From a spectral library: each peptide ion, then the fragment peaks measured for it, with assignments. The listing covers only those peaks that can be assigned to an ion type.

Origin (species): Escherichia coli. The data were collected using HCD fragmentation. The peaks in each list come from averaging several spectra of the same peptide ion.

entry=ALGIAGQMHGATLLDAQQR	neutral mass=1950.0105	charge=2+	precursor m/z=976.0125
101.071; 95 [Imm-Q] | 110.071; 326 [Imm-H] | 157.133; 233 [a2] |
158.093; 66 [y1-NH3] | 175.119; 304 [y1] | 185.129; 314 [b2] |
186.087; 112 [int. GQ] | 195.089; 76 [int. HG] | 241.113; 55 [int. MH-CO] |
266.126; 53 [int. HGA] | 269.104; 64 [int. MH] | 286.151; 100 [y2-NH3] |
299.173; 58 [int. GIAG] | 303.176; 94 [y2] | 327.239; 280 [a4] |
355.233; 144 [b4] | 370.209; 101 [int. IAGQ] | 388.164; 52 [int. AGQM] |
398.278; 61 [a5] | 414.210; 45 [y3-NH3] | 426.275; 74 [b5] |
431.238; 67 [y3] | 485.247; 48 [y4-NH3] | 502.273; 1000 [y4] |
593.347; 55 [b7-H2O] | 600.276; 56 [y5-NH3] | 605.321; 148 [y11++] |
617.299; 214 [y5] | 730.383; 168 [y6] | 843.477; 138 [y7] |
851.453; 48 [a9] | 879.462; 50 [b9] | 944.517; 230 [y8] |
1015.555; 191 [y9] | 1072.574; 754 [y10] | 1192.614; 73 [y11-NH3] |
1209.633; 479 [y11] | 1340.679; 210 [y12] | 1451.722; 51 [y13-NH3] |
1468.742; 49 [y13] | 1525.763; 171 [y14] | 1526.745; 125 [y14 13C] |
1596.788; 176 [y15]
Posterior probability: 99%

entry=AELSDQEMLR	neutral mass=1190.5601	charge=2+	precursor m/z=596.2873
84.045; 123 [Imm-E-H2O] | 86.097; 1000 [Imm-L/I] | 101.071; 66 [Imm-Q] |
102.055; 206 [Imm-E] | 104.053; 44 [Imm-M] | 112.087; 29 [Imm-R-NH3] |
158.092; 62 [y1-NH3] | 173.092; 595 [a2] | 173.128; 109 [int. LS-CO] |
175.119; 309 [y1] | 183.113; 30 [int. LS-H2O] | 201.087; 782 [b2] |
201.123; 255 [int. LS] | 215.139; 76 [int. EL-CO] | 225.123; 26 [int. EL-H2O] |
243.134; 26 [int. EL] | 244.093; 55 [int. DQ] | 258.108; 25 [int. QE] |
288.203; 78 [y2] | 314.171; 67 [b3] | 419.243; 110 [y3] |
460.168; 25 [int. SDQE] | 548.288; 108 [y4] | 659.321; 60 [y5-NH3] |
676.345; 257 [y5] | 791.372; 261 [y6] | 860.393; 39 [y7-H2O] |
861.385; 35 [y7-NH3] | 878.403; 696 [y7] | 991.487; 369 [y8]
Posterior probability: 99%

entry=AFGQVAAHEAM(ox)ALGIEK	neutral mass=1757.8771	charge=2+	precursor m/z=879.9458
101.071; 390 [Imm-Q] | 102.055; 168 [Imm-E] | 110.071; 830 [Imm-H] |
120.081; 944 [Imm-F] | 129.102; 569 [y1-H2O] | 130.087; 441 [y1-NH3] |
147.113; 716 [y1] | 191.118; 927 [a2] | 219.113; 1000 [b2] |
258.145; 774 [y2-H2O] | 276.133; 189 [b3] | 276.157; 442 [y2] |
285.157; 171 [int. GQV] | 333.156; 307 [int. FGQ] | 389.240; 163 [y3] |
404.193; 364 [b4] | 446.261; 432 [y4] | 503.262; 148 [b5] |
559.346; 154 [y5] | 565.259; 186 [b11++] | 630.387; 165 [y6] |
782.399; 165 [b8] | 784.459; 156 [y8-CH4SO] | 913.506; 149 [y9-CH4SO] |
982.469; 260 [b10] | 1192.634; 242 [y12-CH4SO] | 1306.660; 155 [b14-CH4SO]
Posterior probability: 98%

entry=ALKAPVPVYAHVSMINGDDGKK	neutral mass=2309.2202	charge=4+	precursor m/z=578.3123
169.098; 226 [int. AP] | 185.129; 192 [b2] | 186.124; 222 [int. GK] |
200.140; 313 [int. KA] | 209.105; 129 [int. AH] | 228.135; 139 [int. IN] |
237.136; 141 [int. HV] | 268.166; 135 [int. APV] | 313.225; 197 [b3] |
332.231; 398 [y3] | 339.223; 167 [b7++] | 360.195; 171 [int. PVY] |
366.252; 331 [b4-H2O] | 367.179; 106 [y7++] | 372.168; 260 [int. YAH] |
384.262; 1000 [b4] | 396.263; 236 [int. KAPV] | 447.258; 368 [y4] |
481.315; 416 [b5] | 562.285; 133 [y5] | 580.384; 696 [b6] |
619.307; 652 [y6] | 650.821; 218 [y12++] | 658.381; 158 [b13-H2O++] |
686.340; 114 [y13++] | 716.326; 237 [y7-NH3] | 723.904; 135 [b14-H2O++] |
732.910; 148 [b14++] | 733.349; 960 [y7] | 759.363; 133 [y14-NH3++] |
767.873; 466 [y14++] | 846.432; 266 [y8] | 857.425; 267 [y16-NH3++] |
865.933; 762 [y16++] | 977.475; 135 [y9] | 1047.485; 187 [y10-NH3] |
1064.509; 651 [y10] | 1163.577; 278 [y11] | 1300.638; 143 [y12]
Posterior probability: 99%

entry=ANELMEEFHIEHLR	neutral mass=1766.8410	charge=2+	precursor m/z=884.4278
158.092; 58 [a2] | 169.061; 153 [b2-NH3] | 175.119; 467 [y1] |
186.087; 609 [b2] | 216.098; 47 [int. NE-CO] | 217.136; 38 [int. LM-CO] |
226.082; 35 [int. NE-H2O] | 241.081; 91 [int. EE-H2O] | 244.092; 139 [int. NE] |
245.131; 36 [int. LM] | 259.092; 43 [int. EE] | 261.090; 60 [int. ME] |
287.134; 61 [a3] | 288.203; 156 [y2] | 298.103; 215 [b3-NH3] |
315.130; 1000 [b3] | 357.177; 120 [int. NEL] | 390.133; 50 [int. MEE] |
400.219; 61 [a4] | 411.187; 154 [b4-NH3] | 425.262; 355 [y3] |
428.214; 295 [b4] | 554.305; 448 [y4] | 559.254; 68 [b5] |
605.304; 54 [y9++] | 667.389; 339 [y5] | 670.825; 106 [y10++] |
688.296; 46 [b6] | 727.367; 114 [y11++] | 782.882; 45 [y12-H2O++] |
791.887; 69 [y12++] | 804.448; 510 [y6] | 817.338; 55 [b7] |
951.516; 469 [y7] | 1073.470; 53 [a9] | 1080.559; 377 [y8] |
1101.466; 116 [b9] | 1191.588; 64 [y9-H2O] | 1209.601; 560 [y9] |
1214.547; 63 [b10] | 1340.642; 596 [y10] | 1343.595; 69 [b11] |
1453.723; 150 [y11] | 1582.765; 51 [y12]
Posterior probability: 99%